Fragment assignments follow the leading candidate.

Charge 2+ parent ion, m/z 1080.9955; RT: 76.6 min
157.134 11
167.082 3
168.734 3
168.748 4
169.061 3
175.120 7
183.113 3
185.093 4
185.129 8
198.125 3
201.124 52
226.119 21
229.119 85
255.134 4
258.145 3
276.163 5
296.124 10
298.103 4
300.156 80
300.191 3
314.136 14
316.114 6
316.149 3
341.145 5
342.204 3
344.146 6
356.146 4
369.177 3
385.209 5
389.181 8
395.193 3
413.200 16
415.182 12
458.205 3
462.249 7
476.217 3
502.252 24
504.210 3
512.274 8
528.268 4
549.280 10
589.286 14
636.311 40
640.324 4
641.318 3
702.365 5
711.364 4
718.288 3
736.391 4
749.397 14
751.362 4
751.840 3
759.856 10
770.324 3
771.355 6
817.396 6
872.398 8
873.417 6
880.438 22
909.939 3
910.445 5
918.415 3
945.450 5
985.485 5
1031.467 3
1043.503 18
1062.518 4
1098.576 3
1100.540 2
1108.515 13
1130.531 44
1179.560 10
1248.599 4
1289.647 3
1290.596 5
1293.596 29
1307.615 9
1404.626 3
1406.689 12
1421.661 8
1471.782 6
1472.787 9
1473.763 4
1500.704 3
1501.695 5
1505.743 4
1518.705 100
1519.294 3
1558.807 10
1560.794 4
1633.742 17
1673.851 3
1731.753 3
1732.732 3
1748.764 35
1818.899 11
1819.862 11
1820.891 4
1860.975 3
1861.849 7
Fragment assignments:
m/z 175.12: y1 +R
m/z 276.16: y2 +T
m/z 462.25: y3 +W
m/z 549.28: y4 +S
m/z 636.31: y5 +S
m/z 749.40: y6 +I
m/z 880.44: y7 +M
m/z 1043.50: y8 +Y
m/z 1130.53: y9 +S
m/z 1293.60: y10 +Y
m/z 1421.66: y11 +Q
m/z 1518.71: y12 +P
m/z 759.86: y12++
m/z 1633.74: y13 +D
m/z 1748.76: y14 +D
m/z 1861.85: y15 +I
m/z 229.12: b2 +DL
m/z 300.16: b3 +A
m/z 528.27: b5 +ID
m/z 1031.47: b9
m/z 1404.63: y11-NH3
m/z 1500.70: y12-H2O
m/z 1501.70: y12-NH3
m/z 1731.75: y14-NH3
m/z 201.12: a2
m/z 157.13: internal LA-CO
m/z 185.13: internal LA
m/z 198.13: internal PQ-CO
m/z 226.12: internal PQ
m/z 341.15: internal DPQ
m/z 344.15: internal IDD
m/z 389.18: internal PQY
m/z 415.18: internal AIDD
m/z 476.22: internal PQYS
m/z 504.21: internal DPQY
m/z 770.32: internal PQYSYM
Peptide candidates:
1) DLAIDDPQYSYMISSWTR, probability 90%
PTMs: none; Calculated mass: 2159.9834 Da; Error: -3.2 ppm; Matched intensity: 66%; Neutral mass: 2159.976 Da; Stretches of unproven order: D1-L2
Apparently also in the isolation window: DLLPSEVVQAYQDLSPEEK (2+), giving b3 342.20, y4 502.25, y5 589.29, y6 702.37, y7 817.40, y8 945.45, y9 1108.52, y10 1179.56, y11 1307.62, y12 1406.69, y13 1505.74

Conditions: Peptides were generated by digestion with trypsin. Method used for fragmentation: HCD.